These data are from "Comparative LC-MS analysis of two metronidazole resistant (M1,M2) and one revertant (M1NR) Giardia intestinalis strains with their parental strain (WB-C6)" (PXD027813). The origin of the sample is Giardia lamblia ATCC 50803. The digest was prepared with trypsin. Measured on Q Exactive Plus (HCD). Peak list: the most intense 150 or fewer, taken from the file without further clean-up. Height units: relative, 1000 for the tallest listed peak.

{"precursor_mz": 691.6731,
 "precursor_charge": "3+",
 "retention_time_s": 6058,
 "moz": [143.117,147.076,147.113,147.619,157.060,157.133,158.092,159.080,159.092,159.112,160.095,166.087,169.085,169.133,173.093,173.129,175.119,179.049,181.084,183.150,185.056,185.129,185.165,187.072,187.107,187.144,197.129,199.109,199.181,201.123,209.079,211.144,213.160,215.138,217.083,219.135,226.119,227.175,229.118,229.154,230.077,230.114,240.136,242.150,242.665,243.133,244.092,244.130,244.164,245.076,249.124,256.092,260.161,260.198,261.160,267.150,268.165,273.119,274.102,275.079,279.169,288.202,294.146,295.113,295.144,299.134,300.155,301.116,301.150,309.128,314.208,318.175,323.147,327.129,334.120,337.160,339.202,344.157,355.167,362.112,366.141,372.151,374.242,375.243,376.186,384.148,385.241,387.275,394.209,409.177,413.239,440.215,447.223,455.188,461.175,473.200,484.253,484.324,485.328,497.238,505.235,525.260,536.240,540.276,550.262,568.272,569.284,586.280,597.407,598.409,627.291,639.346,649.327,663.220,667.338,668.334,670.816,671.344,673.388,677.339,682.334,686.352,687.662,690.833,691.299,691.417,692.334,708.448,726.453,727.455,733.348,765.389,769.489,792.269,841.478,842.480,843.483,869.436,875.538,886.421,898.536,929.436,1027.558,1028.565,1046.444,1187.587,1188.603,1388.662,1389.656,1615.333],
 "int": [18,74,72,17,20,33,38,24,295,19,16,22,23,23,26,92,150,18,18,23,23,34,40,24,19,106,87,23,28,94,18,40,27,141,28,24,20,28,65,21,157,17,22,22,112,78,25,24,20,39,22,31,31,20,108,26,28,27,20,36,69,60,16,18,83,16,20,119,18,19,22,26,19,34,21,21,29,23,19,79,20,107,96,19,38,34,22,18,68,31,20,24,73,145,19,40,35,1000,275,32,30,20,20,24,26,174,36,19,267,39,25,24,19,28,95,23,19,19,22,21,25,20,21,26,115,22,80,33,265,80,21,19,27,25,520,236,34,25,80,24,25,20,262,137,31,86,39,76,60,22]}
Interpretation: GGDAATIVSNC[Carbamidomethyl]WDELPVLR, probability 99%
Modified residues: carbamidomethylation on C11; Explained intensity: 66%; Bonds covered: 15 of 18; Protein: Giardin subunit alpha-3 (Q4VPP7); Protein's organism: Giardia intestinalis
Ions assigned: 158.092 [y1-NH3+] | 159.092 [Imm-W] | 159.112 [internal-VS-CO] | 160.095 [Imm-W isotope] | 169.133 [internal-PV-CO] | 173.093 [internal-AT] | 175.119 [y1+] | 183.150 [internal-LP-CO] | 185.165 [internal-IV-CO] | 187.072 [internal-DA] | 187.107 [internal-VS] | 187.144 [internal-TI-CO] | 197.129 [internal-PV] | 211.144 [internal-LP] | 213.160 [internal-IV] | 215.138 [internal-TI] | 217.083 [internal-DE-CO] | 226.119 [internal-AAT-H2O] | 230.077 [b3+] | 242.665 [y4++] | 243.133 [internal-EL] | 244.092 [internal-GDA] | 244.130 [internal-AAT] | 245.076 [internal-DE] | 273.119 [a4+] | 275.079 [internal-NC[Carbamidomethyl]] | 288.202 [y2+] | 301.116 [b4+] | 301.150 [internal-VSN] | 314.208 [internal-TIV] | 344.157 [a5+] | 362.112 [internal-SNC[Carbamidomethyl]] | 372.151 [b5+] | 385.241 [internal-ATIV] | 387.275 [y3+] | 455.188 [b6-H2O+] | 473.200 [b6+] | 484.324 [y4+] | 485.328 [y4+ isotope] | 568.272 [b7-H2O+] | 586.280 [b7+] | 597.407 [y5+] | 598.409 [y5+ isotope] | 667.338 [b8-H2O+] | 726.453 [y6+] | 727.455 [y6+ isotope] | 841.478 [y7+] | 842.480 [y7+ isotope] | 843.483 [y7+ 2nd isotope] | 886.421 [b10+] | 1027.558 [y8+] | 1028.565 [y8+ isotope] | 1187.587 [y9+] | 1388.662 [y11+] | 1389.656 [y11+ isotope]